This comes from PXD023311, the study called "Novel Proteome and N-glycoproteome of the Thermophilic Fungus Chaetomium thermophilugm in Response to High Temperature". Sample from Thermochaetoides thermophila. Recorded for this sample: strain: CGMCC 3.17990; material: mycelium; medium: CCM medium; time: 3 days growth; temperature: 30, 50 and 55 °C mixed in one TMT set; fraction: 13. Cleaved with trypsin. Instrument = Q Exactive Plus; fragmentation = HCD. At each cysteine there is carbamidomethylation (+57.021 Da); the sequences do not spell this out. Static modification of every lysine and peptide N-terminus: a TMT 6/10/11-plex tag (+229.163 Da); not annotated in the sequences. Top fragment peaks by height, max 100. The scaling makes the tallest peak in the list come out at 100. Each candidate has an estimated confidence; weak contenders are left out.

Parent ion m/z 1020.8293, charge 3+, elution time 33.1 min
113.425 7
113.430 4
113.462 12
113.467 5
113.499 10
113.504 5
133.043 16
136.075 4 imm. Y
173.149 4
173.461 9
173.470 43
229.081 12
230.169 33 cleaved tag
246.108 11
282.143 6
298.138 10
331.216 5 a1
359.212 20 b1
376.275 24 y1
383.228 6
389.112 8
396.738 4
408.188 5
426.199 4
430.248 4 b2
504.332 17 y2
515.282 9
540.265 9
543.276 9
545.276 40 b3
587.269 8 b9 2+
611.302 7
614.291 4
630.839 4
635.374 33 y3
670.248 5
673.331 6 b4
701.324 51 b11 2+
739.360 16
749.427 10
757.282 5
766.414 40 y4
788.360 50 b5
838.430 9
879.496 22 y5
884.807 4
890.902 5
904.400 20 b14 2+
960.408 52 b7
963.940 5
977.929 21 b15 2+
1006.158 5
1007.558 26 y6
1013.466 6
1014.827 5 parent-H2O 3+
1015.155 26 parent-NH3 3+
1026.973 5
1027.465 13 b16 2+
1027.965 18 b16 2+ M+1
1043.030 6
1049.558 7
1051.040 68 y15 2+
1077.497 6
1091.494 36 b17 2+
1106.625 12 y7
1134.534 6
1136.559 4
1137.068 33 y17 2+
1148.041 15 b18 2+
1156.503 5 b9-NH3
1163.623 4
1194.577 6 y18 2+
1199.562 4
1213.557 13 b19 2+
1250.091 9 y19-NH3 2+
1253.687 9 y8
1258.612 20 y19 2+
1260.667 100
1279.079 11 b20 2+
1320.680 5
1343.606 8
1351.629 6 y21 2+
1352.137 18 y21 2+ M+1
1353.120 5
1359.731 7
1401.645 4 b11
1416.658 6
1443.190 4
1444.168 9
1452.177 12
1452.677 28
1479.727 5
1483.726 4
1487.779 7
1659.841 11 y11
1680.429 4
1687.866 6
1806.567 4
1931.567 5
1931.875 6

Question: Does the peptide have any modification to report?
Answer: None to report.

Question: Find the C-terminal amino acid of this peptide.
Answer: The residue is lysine (K).

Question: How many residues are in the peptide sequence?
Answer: Length: 22 residues.

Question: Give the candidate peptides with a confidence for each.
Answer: EADQDGDGRIDYNEFVQLMMQK, 99%

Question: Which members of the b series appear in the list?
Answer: b1, b2, b3, b4, b5, b7, b9, b11, b14, b15, b16, b17, b18, b19 and b20.